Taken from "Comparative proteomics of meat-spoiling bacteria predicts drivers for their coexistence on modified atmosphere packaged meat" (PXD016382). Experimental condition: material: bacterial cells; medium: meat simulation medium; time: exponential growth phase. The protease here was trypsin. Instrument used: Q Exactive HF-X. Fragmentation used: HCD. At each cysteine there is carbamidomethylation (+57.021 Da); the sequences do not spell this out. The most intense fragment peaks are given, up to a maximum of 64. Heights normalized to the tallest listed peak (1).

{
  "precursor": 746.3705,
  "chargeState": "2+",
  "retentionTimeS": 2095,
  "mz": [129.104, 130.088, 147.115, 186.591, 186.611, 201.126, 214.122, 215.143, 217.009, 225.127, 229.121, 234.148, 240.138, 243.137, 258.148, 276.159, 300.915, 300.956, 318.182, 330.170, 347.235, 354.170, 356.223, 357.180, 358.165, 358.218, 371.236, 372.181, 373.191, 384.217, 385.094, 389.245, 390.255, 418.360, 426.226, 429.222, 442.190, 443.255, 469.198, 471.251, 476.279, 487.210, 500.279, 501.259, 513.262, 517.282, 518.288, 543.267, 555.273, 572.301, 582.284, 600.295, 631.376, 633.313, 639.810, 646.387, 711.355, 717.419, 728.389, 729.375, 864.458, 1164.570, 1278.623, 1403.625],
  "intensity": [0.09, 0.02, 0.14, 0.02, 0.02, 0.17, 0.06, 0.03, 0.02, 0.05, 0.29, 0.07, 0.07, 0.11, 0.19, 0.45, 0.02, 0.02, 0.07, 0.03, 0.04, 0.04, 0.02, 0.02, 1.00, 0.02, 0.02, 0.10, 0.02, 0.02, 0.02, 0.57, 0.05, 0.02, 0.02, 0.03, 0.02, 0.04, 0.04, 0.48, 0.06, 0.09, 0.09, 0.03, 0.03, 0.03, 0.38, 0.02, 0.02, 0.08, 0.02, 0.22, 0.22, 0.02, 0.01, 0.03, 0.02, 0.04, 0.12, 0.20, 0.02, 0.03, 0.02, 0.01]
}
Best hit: VNNGDQM[Oxidation]AGIELSK - 0.90
Mods: oxidation on M7
Error: +15.4 ppm
Matched intensity: 10%
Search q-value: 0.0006
Protein: Toxic anion resistance protein (RAK27_13155, A0AAW9JS43)
Location: 195-208
Organism: Carnobacterium maltaromaticum
Stretches of unproven order: V1-N2, G4-Q6, G9-I10
Fragment ions: 147.115: y1 +K, 234.148: y2 +S, 347.235: y3 +L, 476.279: y4 +E, 646.387: y6 +GI, 717.419: y7 +A, 864.458: y8 +M[Oxidation], 1164.570: y11 +GDQ, 1278.623: y12 +N, 639.810: y12 2+, 214.122: b2 +VN, 129.104: y1-H2O, 130.088: y1-NH3